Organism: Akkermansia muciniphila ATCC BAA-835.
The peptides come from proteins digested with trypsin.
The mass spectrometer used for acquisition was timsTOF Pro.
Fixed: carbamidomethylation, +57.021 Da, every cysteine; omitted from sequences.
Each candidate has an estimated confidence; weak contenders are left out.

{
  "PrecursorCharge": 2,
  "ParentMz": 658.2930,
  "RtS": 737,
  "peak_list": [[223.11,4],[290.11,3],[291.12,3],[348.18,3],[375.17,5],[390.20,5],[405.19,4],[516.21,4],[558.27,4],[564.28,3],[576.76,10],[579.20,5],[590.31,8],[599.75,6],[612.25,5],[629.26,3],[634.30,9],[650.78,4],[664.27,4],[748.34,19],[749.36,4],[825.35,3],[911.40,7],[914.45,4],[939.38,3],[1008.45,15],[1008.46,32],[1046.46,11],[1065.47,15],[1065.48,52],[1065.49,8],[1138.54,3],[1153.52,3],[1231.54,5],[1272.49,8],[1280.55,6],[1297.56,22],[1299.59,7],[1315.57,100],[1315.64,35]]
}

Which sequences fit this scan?
#1 YSGPYNTQEEK, probability 0.99

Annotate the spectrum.
p 1315.57, y9 1065.48, y8 1008.46, y6 748.34, y10²⁺ 576.76, y5 634.30, a2 223.11, b6-H2O 664.27, b3-H2O 290.11

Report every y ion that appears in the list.
y5, y6, y8, y9 and y10.